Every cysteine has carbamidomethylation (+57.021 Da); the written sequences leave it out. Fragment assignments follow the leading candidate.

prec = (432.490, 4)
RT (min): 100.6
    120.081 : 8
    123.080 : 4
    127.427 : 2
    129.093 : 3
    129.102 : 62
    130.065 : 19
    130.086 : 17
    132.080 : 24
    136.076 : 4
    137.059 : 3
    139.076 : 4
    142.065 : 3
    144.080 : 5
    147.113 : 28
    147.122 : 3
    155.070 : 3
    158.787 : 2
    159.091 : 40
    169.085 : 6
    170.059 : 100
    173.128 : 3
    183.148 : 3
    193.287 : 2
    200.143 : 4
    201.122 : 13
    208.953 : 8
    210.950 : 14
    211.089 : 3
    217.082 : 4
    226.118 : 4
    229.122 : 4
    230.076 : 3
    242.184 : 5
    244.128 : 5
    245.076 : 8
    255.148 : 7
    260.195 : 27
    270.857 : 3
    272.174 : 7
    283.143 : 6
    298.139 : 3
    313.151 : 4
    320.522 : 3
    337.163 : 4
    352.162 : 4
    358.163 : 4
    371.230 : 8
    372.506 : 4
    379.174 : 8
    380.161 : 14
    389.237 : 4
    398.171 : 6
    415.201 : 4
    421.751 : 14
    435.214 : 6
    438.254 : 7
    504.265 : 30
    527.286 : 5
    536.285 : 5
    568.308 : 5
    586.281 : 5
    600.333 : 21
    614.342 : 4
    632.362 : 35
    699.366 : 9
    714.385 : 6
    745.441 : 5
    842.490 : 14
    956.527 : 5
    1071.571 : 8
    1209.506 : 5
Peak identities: y_1+ +K = 147.113; y_2+ +L = 260.195; y_3+ +E = 389.237; y_4+ +D = 504.265; y_5+ +K = 632.362; y_6+ +L = 745.441; y_7+ +P = 842.490; y_7++ = 421.751; y_8+ +N = 956.527; y_9+ +D = 1071.571; y_9++ = 536.285; y_10++ +K = 600.333; y_11+++ +L = 438.254; y_12++ +D = 714.385; b_3+ +WLD = 415.201; y_1-H2O+ = 129.102; y_1-NH3+ = 130.086; y_2-H2O+ = 242.184; y_3-H2O+ = 371.230; y_4-NH3++ = 244.128; y_5-H2O+ = 614.342; y_9-H2O++ = 527.286; a_2+ = 272.174; internal DE-CO = 217.082; internal DN = 230.076; internal DE = 245.076; W immonium = 159.091
Best match: WLDLKDNPLKDELK
Chance of being right: 99%
Modifications: none
Molecular formula: C79H127N19O24
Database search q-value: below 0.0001
Organism: Mytilus edulis
Order not shown by the fragments: W1-L2

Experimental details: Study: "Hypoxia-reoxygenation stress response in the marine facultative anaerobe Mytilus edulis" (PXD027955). The specimen is from Mytilus edulis. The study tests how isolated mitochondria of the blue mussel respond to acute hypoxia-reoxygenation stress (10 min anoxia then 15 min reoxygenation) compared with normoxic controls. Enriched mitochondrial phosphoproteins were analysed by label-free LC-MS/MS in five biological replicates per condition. Recorded for this sample: material: digestive gland mitochondria; extract: phosphoprotein enrichment; treatment: hypoxia-reoxygenation (10 min anoxia, 15 min reoxygenation). Protease used: trypsin. Analysis was carried out on Q Exactive.